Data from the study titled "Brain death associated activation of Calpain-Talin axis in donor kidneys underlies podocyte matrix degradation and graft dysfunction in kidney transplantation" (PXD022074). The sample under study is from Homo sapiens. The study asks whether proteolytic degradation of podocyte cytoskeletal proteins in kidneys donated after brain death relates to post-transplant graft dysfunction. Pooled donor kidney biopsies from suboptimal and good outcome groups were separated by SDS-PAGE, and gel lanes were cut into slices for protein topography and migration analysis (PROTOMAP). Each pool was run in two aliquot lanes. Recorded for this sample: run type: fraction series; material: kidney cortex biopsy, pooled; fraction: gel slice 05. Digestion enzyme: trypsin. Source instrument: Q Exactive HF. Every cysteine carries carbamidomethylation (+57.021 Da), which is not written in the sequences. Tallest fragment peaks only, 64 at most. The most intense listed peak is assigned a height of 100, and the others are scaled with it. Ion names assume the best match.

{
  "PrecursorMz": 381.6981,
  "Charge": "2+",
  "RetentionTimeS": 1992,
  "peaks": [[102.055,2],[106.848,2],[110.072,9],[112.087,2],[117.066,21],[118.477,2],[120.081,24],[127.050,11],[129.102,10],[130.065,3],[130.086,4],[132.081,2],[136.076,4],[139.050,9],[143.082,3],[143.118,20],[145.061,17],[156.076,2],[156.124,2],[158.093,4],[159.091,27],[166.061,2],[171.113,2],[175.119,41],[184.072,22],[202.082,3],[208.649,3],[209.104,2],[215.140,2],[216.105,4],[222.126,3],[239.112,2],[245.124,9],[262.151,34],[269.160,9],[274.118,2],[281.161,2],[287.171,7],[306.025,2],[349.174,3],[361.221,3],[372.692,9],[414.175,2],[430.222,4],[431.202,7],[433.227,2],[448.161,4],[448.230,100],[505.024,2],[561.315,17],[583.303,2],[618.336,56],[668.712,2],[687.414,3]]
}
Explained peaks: 175.119 -> y1; 262.151 -> y2; 448.230 -> y3; 561.315 -> y4; 281.161 -> y4^2+; 618.336 -> y5; 145.061 -> b2; 202.082 -> b3; 158.093 -> y1-17; 245.124 -> y2-17; 430.222 -> y3-18; 431.202 -> y3-17; 127.050 -> b2-18; 184.072 -> b3-18; 117.066 -> a2; 372.692 -> precursor-18^2+; 143.118 -> internal GL-28; 171.113 -> internal GL; 274.118 -> internal WS; 112.087 -> immonium R-17; 159.091 -> immonium W
Interpretation: GSGLWSR
Confidence: confident, 99%
Molecular formula: C33H51N11O10 | Bond coverage: 5 of 6 | From protein: Macrophage mannose receptor 1 (MRC1, P22897) | Residues: 132-138 | Organism: Homo sapiens | Neutral mass: 761.382 Da | Order not fixed by the main ion series: G1-S2